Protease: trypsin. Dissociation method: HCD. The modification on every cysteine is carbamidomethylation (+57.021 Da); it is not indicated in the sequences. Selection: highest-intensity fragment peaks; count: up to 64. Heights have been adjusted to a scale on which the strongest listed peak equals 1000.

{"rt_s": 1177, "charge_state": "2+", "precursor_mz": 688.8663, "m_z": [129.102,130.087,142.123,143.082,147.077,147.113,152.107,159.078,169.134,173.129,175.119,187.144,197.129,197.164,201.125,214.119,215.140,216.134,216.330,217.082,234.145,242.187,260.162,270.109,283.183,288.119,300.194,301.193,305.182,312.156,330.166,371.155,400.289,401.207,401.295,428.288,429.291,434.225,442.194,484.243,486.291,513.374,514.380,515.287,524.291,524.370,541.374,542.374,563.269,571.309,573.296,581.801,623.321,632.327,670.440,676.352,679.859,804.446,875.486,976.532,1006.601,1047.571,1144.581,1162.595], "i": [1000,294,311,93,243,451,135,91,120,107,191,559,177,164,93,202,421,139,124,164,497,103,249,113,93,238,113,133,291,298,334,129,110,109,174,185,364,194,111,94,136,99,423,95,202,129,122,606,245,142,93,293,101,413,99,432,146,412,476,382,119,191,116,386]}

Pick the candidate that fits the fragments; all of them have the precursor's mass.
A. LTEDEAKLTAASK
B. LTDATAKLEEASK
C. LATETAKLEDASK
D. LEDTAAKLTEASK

Select B (LTDATAKLEEASK). Matched fragment ions of the b and y series: 7 for A, 17 for B, 4 for C and 5 for D.

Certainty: 0.99
Peak identities: y1-H2O = 129.102; y1-NH3 = 130.087; y1 = 147.113; internal-AS = 159.078; a2 = 187.144; b2-H2O = 197.129; b2 = 215.140; y2-H2O = 216.134; internal-TD = 217.082; y2 = 234.145; internal-KL = 242.187; internal-TDA-H2O = 270.109; internal-TDA = 288.119; y3 = 305.182; b3-H2O = 312.156; b3 = 330.166; b4 = 401.207; y4 = 434.225; b5-H2O = 484.243; y10-H2O 2+ = 515.287; y10 2+ = 524.291; y5 = 563.269; y11 2+ = 581.801; y12-H2O 2+ = 623.321; y12 2+ = 632.327; y6 = 676.352; precursor-H2O 2+ = 679.859; y7 = 804.446; y8 = 875.486; y9 = 976.532; y10 = 1047.571; y11-H2O = 1144.581; y11 = 1162.595